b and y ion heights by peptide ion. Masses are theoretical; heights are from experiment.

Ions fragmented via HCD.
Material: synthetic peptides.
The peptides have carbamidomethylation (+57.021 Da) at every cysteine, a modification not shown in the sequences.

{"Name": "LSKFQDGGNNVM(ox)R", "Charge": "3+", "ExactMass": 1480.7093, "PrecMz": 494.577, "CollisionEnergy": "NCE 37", "MZ": [175.119,201.123,211.115,268.136,322.154,329.218,421.223,474.233,476.287,531.254,535.266,604.345,641.304,649.309,684.820,706.330,719.372,763.352,833.415,878.378,947.458,1006.437,1061.501,1153.505], "int": [82,30,3,23,100,8,66,19,21,3,66,11,11,26,8,22,11,48,11,40,3,16,3,22], "assignment": ["y1","b2","y3++","y4++","y2","b3","y3","b9++","b4","b10++","y4","b5","y11++","y5","y12++","y6","b6","y7","b8","y8","b9","y9","b10","y10"]}

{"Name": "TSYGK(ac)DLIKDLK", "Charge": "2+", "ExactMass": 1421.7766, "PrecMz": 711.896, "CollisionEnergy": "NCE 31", "MZ": [147.113,189.087,260.197,375.224,409.172,503.319,507.813,536.324,579.277,582.301,616.403,617.856,661.372,729.487,807.388,844.514,920.472,1014.619,1071.641,1163.594,1234.704,1276.678], "int": [50,25,86,27,3,40,4,23,4,6,19,100,40,23,10,57,4,21,82,52,36,13], "assignment": ["y1","b2","y2","y3","b4","y4","y8++","y9++","b5","b10++","y5","y10++","y11++","y6","b7","y7","b8","y8","y9","b10","y10","b11"]}

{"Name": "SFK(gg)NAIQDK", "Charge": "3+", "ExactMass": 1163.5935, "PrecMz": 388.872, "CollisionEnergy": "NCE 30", "MZ": [147.113,235.108,239.126,252.145,262.140,287.663,331.666,390.198,465.754,477.246,503.282,539.288,574.320,591.289,662.326,688.362], "int": [50,31,3,8,83,2,3,94,9,31,100,4,45,6,21,50], "assignment": ["y1","b2","b3++","y4++","y2","y5++","b5++","y3","y7++","b3","y4","y8++","y5","b4","b5","y6"]}

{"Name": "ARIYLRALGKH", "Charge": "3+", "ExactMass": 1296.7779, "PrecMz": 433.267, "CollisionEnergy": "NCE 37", "MZ": [156.077,228.146,341.193,341.230,387.243,422.761,454.277,479.303,504.293,507.814,525.314,571.861,617.377,1014.621], "int": [100,7,1,3,11,2,1,3,11,6,1,47,5,1], "assignment": ["y1","b2","y3","b3","b6++","b7++","y4","b8++","b4","b9++","y5","b10++","b5","b9"]}

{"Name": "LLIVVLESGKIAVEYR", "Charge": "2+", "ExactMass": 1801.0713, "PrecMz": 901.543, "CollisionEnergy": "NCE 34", "MZ": [175.119,227.175,338.182,340.259,439.328,467.225,538.396,566.293,576.306,632.848,637.330,682.383,731.917,750.414,788.459,878.509,935.531,1022.563,1151.605,1264.690,1363.758,1462.826,1575.911], "int": [17,100,31,69,39,8,17,5,6,13,17,9,12,23,12,9,32,65,74,83,57,27,6], "assignment": ["y1","b2","y2","b3","b4","y3","b5","y4","y10++","y11++","y5","y12++","y13++","y6","y14++","y7","y8","y9","y10","y11","y12","y13","y14"]}

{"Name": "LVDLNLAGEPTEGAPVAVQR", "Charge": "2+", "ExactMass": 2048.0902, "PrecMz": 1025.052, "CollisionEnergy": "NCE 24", "MZ": [175.119,303.178,328.187,402.246,441.271,473.283,555.314,668.398,669.404,739.435,740.441,747.899,796.456,797.463,804.921,861.463,918.976,925.499,926.505,1027.553,1124.606,1252.642,1253.648,1310.670,1380.701,1381.707,1494.791,1576.822,1608.834,1836.945], "int": [4,10,9,5,3,7,8,12,30,9,6,3,2,15,3,1,2,18,10,2,100,2,12,50,4,35,7,2,5,1], "assignment": ["y1","y2","b3","y3","b4","y4","b5","b6","y6","b7","y7","y15++","b8","y8","y16++","y17++","y18++","b9","y9","y10","y11","b12","y12","y13","b14","y14","y15","b16","y16","y18"]}

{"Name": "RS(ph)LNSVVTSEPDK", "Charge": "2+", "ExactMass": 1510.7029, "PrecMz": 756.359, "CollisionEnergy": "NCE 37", "MZ": [147.113,262.140,324.107,359.193,369.171,469.229,488.235,551.234,575.267,638.266,676.315,737.334,775.383,836.403,874.452,961.484,1075.527,1153.525,1188.611], "int": [25,28,6,100,2,2,4,3,7,4,11,4,5,8,1,2,2,5,1], "assignment": ["y1","y2","b2","y3","b6++","b8++","y4","b4","y5","b5","y6","b6","y7","b7","y8","y9","y10","b10","y11"]}

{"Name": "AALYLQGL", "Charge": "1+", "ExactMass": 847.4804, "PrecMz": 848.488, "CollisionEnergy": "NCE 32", "MZ": [132.102,143.081,189.123,256.166,317.182,419.229,430.266,532.313,593.329,660.372,717.393], "int": [6,4,2,100,18,65,9,18,3,4,5], "assignment": ["y1","b2","y2","b3","y3","b4","y4","b5","y5","b6","b7"]}

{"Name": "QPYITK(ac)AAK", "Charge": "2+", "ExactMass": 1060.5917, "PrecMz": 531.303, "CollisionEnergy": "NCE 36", "MZ": [147.113,218.150,289.187,459.293,467.274,560.340,673.424,836.488,915.493,933.540], "int": [24,20,28,25,3,100,31,38,4,2], "assignment": ["y1","y2","y3","y4","y8++","y5","y6","y7","b8","y8"]}

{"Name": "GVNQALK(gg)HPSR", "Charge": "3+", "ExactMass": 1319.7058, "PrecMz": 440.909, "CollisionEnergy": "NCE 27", "MZ": [157.097,175.119,180.106,248.635,262.151,271.140,359.204,369.704,399.199,426.246,461.764,496.263,525.794,573.804,582.815,583.320,738.401,851.485,922.522], "int": [19,3,1,3,2,6,38,9,1,16,46,30,19,2,100,58,15,10,15], "assignment": ["b2","y1","y3++","y4++","y2","b3","y3","y5++","b4","y6++","y7++","y4","y8++","b10++","y9++","b6","y5","y6","y7"]}

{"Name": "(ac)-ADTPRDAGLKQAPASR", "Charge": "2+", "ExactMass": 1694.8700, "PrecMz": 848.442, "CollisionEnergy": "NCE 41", "MZ": [175.119,229.082,262.151,330.130,333.188,430.241,470.230,499.791,501.278,557.304,583.283,598.307,629.337,633.826,635.355,683.881,698.310,734.405,757.432,761.386,769.348,791.918,870.516,927.537,939.453,998.574,1067.548,1113.601,1195.607,1266.644], "int": [100,63,18,17,10,97,13,5,61,2,14,13,46,3,5,37,28,70,41,3,5,3,16,43,32,72,26,46,12,7], "assignment": ["y1","b2","y2","b3","y3","y4","b9++","y10++","y5","y11++","b5","b11++","y6","b12++","y12++","y13++","b6","y14++","y7","b15++","b7","y15++","y8","y9","b9","y10","b10","y11","b11","b12"]}

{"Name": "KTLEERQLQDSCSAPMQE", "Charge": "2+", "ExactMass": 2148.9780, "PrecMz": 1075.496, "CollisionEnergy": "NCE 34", "MZ": [276.119,407.159,504.212,563.814,575.249,621.328,744.859,757.420,788.375,823.894,872.420,885.479,937.940,998.563,1126.621,1241.648,1646.780], "int": [59,15,100,4,10,5,4,6,9,19,4,5,6,8,9,22,5], "assignment": ["y2","y3","y4","b9++","y5","b10++","b12++","b6","b13++","b14++","b15++","b7","b16++","b8","b9","b10","b14"]}

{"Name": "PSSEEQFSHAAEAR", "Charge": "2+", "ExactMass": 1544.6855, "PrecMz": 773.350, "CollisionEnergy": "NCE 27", "MZ": [175.119,185.092,246.156,375.199,401.167,446.236,517.273,530.209,573.270,637.792,654.332,658.268,681.308,724.824,741.364,805.336,888.432,892.368,1016.491,1029.427,1100.464,1145.533,1300.544,1361.608], "int": [16,5,49,7,14,23,35,26,7,7,28,17,49,53,100,14,49,6,39,18,6,26,17,5], "assignment": ["y1","b2","y2","y3","b4","y4","y5","b5","y10++","y11++","y6","b6","y12++","y13++","y7","b7","y8","b8","y9","b9","b10","y10","b12","y12"]}

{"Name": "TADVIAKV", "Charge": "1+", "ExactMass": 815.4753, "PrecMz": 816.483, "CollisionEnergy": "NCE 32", "MZ": [173.092,246.181,288.119,317.218,387.187,430.302,500.271,529.371,571.309], "int": [8,30,100,33,93,25,36,10,15], "assignment": ["b2","y2","b3","y3","b4","y4","b5","y5","b6"]}